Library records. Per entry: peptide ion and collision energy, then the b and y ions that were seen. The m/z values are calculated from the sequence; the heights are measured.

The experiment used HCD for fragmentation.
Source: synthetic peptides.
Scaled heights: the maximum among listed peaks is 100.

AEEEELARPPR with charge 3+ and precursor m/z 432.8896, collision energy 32
175.119:23 = y1|201.087:14 = b2|272.172:2 = y2|298.685:5 = y5++|355.227:11 = y6++|369.224:11 = y3|419.748:16 = y7++|484.270:30 = y8++
548.791:100 = y9++|613.312:30 = y10++

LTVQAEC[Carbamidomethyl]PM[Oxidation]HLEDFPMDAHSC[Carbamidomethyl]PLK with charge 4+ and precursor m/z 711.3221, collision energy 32
147.113:46 = y1|215.139:100 = b2|357.250:29 = y3|371.189:22 = y6++|406.708:29 = y7++|517.280:19 = y4|578.268:90 = y10++|604.312:54 = y5
651.802:38 = y11++|680.971:17 = y17+++|709.316:15 = y12++|734.314:11 = y18+++|741.371:30 = y6|773.837:11 = y13++|777.328:13 = y19+++|801.008:16 = y20+++
812.408:35 = y7|898.908:15 = y15++|899.392:22 = b23+++|927.435:48 = y8|1020.952:21 = y17++|1058.476:30 = y9|1155.529:63 = y10|1165.489:9 = y19++
1201.008:19 = y20++|1302.597:7 = y11|1417.624:7 = y12|1546.667:10 = y13

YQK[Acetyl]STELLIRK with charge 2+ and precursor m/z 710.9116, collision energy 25
147.113:13 = y1|292.129:53 = b2|303.214:25 = y2|416.298:20 = y3|462.235:56 = b3|529.382:17 = y4|549.267:9 = b4|565.351:52 = y9++
629.380:36 = y10++|637.859:23 = b10++|642.466:18 = y5|771.509:10 = y6|779.357:4 = b6|872.556:31 = y7|959.588:84 = y8|1005.525:5 = b8
1118.609:8 = b9|1129.694:100 = y9

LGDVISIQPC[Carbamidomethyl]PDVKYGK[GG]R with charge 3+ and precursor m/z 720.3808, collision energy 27
171.113:3 = b2|175.119:4 = y1|286.140:43 = b3|385.208:33 = b4|432.756:4 = y6++|474.278:3 = y3|498.292:10 = b5|538.796:6 = y8++
585.324:4 = b6|618.811:6 = y9++|637.342:6 = y4|667.338:85 = y10++|731.367:17 = y11++|765.437:6 = y5|787.909:18 = y12++|826.467:2 = b8
831.425:100 = y13++|864.505:8 = y6|887.967:53 = y14++|937.501:6 = y15++|995.015:3 = y16++|1023.525:10 = y17++|1076.585:18 = y8|1236.615:3 = y9
1333.668:29 = y10|1461.727:2 = y11

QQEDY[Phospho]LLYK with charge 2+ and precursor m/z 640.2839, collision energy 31
147.113:62 = y1|257.124:9 = b2|310.176:100 = y2|386.167:1 = b3|423.260:41 = y3|447.704:2 = y6++|536.344:23 = y4|744.224:1 = b5
779.374:31 = y5|857.308:3 = b6|894.401:52 = y6|1023.443:26 = y7|1133.455:3 = b8

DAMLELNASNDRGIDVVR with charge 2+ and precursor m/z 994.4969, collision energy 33
175.119:52 = y1|187.071:7 = b2|274.187:3 = y2|318.112:35 = b3|373.256:100 = y3|431.196:14 = b4|488.283:7 = y4|560.238:17 = b5
565.799:3 = y10++|601.318:7 = y11++|658.388:18 = y6|673.323:5 = b6|714.881:18 = y13++|814.489:21 = y7|835.945:5 = y15++|858.403:5 = b8
901.465:3 = y16++|936.983:63 = y17++|1174.505:2 = b11|1330.606:3 = b12|1500.711:5 = b14|1615.738:20 = b15

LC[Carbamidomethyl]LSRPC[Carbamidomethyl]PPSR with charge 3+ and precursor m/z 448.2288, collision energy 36
175.119:49 = y1|274.122:17 = b2|357.174:6 = y6++|359.204:5 = y3|435.224:3 = y7++|456.257:26 = y4|478.740:30 = y8++|535.282:79 = y9++
615.298:100 = y10++|616.287:14 = y5|713.340:56 = y6

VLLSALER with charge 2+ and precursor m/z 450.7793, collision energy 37
175.119:34 = y1|213.160:38 = b2|304.162:5 = y2|417.246:7 = y3|488.283:17 = y4|575.315:74 = y5|688.399:100 = y6|801.483:16 = y7

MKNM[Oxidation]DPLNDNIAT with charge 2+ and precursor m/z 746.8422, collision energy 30
120.066:24 = y1|191.103:42 = y2|260.143:21 = b2|374.186:8 = b3|423.696:3 = b7++|480.717:17 = b8++|521.221:16 = b4|538.231:38 = b9++
595.252:100 = b10++|636.248:90 = b5|647.299:6 = y6|651.794:76 = b11++|687.313:16 = b12++|733.301:4 = b6|846.385:39 = b7|857.436:11 = y8
960.428:18 = b8|1075.455:24 = b9|1189.498:73 = b10|1302.582:15 = b11|1373.619:3 = b12

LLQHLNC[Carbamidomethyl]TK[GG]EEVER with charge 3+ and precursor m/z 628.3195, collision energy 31
175.119:19 = y1|227.175:16 = b2|304.162:13 = y2|355.234:3 = b3|360.214:2 = b6++|403.230:22 = y3|440.229:3 = b7++|452.230:10 = y6++
492.293:12 = b4|502.754:5 = y7++|532.273:42 = y4|582.769:9 = y8++|605.377:11 = b5|611.822:5 = b9++|639.791:7 = y9++|661.315:100 = y5
676.343:3 = b10++|696.333:7 = y10++|719.420:14 = b6|740.864:2 = b11++|764.862:49 = y11++|828.892:17 = y12++|879.451:9 = b7|885.434:28 = y13++
903.453:34 = y6|980.498:10 = b8|1004.501:15 = y7|1164.531:5 = y8|1278.574:10 = y9|1391.658:6 = y10

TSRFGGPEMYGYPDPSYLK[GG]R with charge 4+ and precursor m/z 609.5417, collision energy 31
175.119:13 = y1|189.087:3 = b2|345.188:3 = b3|352.180:13 = b7++|416.701:23 = b8++|417.257:16 = y2|439.248:100 = y6++|482.221:11 = b9++
496.762:6 = y7++|530.341:24 = y3|545.288:92 = y8++|549.278:3 = b5|563.753:4 = b10++|592.264:11 = b11++|606.299:46 = b6|626.820:19 = y9++
655.330:9 = y10++|673.795:6 = b12++|693.404:35 = y4|736.862:12 = y11++|780.436:29 = y5|802.382:4 = y12++|832.395:77 = b8|877.489:98 = y6
963.435:40 = b9|992.516:13 = y7|1089.569:40 = y8|1126.499:5 = b10|1183.520:16 = b11|1346.583:5 = b12

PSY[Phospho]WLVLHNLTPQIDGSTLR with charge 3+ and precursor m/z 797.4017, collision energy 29
175.119:3 = y1|185.092:2 = b2|428.122:3 = b3|493.767:37 = y9++|533.304:15 = y5|538.752:18 = b8++|544.291:6 = y10++|595.773:47 = b9++
614.201:4 = b4|648.331:16 = y6|652.315:27 = b10++|702.839:24 = b11++|726.384:10 = y13++|727.285:12 = b5|761.415:12 = y7|826.354:14 = b6
889.474:8 = y8|939.438:12 = b7|986.527:100 = y9|1076.496:3 = b8|1087.574:22 = y10|1147.073:4 = y19++|1200.658:7 = y11|1303.624:3 = b10
1314.701:10 = y12|1404.671:4 = b11

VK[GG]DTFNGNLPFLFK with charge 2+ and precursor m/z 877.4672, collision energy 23
147.113:15 = y1|294.181:42 = y2|342.214:47 = b2|407.265:18 = y3|457.241:30 = b3|554.334:4 = y4|558.288:14 = b4|651.386:100 = y5
674.338:4 = b11++|705.357:24 = b5|764.471:12 = y6|804.414:6 = b13++|819.400:22 = b6|827.933:29 = y13++|876.421:7 = b7|935.535:35 = y8
990.464:9 = b8|1049.578:39 = y9|1103.548:58 = b9|1196.646:19 = y10|1297.694:23 = y11|1347.669:8 = b11|1412.721:69 = y12|1460.753:13 = b12
1607.822:5 = b13